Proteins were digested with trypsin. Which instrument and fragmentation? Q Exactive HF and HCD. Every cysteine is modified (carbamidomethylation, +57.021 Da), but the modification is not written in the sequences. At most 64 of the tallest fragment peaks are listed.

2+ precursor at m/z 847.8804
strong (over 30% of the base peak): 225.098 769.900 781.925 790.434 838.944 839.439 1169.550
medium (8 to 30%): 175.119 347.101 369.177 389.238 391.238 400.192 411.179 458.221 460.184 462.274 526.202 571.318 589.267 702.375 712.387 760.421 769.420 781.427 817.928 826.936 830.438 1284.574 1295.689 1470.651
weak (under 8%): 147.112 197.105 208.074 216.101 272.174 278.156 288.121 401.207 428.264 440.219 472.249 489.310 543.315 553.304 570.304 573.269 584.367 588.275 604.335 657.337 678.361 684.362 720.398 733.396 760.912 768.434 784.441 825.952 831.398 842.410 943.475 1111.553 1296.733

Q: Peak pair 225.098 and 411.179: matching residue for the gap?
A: The spacing of 186.081 matches tryptophan (W), whose residue mass is 186.079.

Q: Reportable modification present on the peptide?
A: No modification to report.

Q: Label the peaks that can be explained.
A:
y1: 175.12
y2: 272.17
y5: 570.30
y6: 657.34
y8: 842.41
y9: 943.48
y11: 1169.55
y12: 1284.57
y13: 1470.65
b2: 225.10
b3: 411.18
b4: 526.20
a2: 197.11
internal ETG: 288.12

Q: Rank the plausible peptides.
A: SHWDPETGQSPSNPR
P(correct): 99%

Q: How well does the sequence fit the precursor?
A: The mass error is +1.1 ppm, as the calculated m/z is 847.8795.

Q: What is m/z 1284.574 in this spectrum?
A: m/z 1284.574 represents y12, namely the last 12 residues (DPETGQSPSNPR), charge 1+.

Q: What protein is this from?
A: NAD(P)H oxidase (H2O2-forming) (DUOX2, E1BMS3), residues 155 to 169.

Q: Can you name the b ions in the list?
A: b2, b3 and b4.